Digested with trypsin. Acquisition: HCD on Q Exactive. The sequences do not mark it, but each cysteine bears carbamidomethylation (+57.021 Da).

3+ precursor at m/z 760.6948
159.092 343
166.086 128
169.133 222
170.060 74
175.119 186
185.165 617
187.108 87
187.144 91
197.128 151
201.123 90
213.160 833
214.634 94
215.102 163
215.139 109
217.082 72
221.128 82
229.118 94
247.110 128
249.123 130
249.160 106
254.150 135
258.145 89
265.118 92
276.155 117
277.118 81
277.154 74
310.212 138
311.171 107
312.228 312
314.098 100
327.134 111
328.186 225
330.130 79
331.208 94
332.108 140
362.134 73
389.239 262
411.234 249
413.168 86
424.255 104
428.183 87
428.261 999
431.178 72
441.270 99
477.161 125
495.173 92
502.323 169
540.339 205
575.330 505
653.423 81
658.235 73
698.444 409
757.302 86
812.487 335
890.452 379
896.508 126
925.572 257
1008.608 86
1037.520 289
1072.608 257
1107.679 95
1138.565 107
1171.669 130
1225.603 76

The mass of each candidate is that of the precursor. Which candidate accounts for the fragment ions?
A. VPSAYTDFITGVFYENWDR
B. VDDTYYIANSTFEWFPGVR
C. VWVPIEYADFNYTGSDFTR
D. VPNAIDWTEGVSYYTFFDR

Option B.

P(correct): 99%
Ions assigned:
175.119 → y1
331.208 → y3
428.261 → y4
214.634 → y4^2
575.330 → y5
890.452 → y7
1037.520 → y8
1138.565 → y9
1225.603 → y10
215.102 → b2
330.130 → b3
431.178 → b4
757.302 → b6
411.234 → y4-17
413.168 → b4-18
187.108 → a2
254.150 → PGV internal
314.098 → DDT-18 internal
332.108 → DDT internal
428.183 → TYY internal
495.173 → DDTY internal
159.092 → Imm-W